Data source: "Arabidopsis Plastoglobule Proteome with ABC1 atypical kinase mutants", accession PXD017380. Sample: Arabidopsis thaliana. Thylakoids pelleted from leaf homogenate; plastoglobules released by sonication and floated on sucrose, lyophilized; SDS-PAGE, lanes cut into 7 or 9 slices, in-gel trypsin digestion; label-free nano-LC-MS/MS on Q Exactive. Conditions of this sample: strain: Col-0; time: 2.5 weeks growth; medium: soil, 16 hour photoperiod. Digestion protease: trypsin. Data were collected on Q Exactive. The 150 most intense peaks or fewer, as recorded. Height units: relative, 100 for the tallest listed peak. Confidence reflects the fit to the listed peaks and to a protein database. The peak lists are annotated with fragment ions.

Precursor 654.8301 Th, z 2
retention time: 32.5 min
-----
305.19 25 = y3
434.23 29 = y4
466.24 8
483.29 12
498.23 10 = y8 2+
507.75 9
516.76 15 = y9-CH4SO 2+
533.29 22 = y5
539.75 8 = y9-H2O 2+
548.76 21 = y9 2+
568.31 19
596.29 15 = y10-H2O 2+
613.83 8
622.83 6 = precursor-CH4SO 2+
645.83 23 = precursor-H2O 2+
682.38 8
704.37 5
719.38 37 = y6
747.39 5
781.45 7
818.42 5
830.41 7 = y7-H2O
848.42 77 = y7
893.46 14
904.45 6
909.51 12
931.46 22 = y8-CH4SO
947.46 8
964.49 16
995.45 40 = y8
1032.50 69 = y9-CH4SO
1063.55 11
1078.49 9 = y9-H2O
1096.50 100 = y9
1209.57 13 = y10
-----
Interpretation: VLTM[Oxidation]EWVEGTK
Assignment confidence: 0.99
Molecular formula: C58H93N13O19S
Precursor mass error: +1.9 ppm
Share of listed intensity explained: 78%
Cleavages seen: 8 of 10
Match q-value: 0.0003
Order taken from the database: G9-K11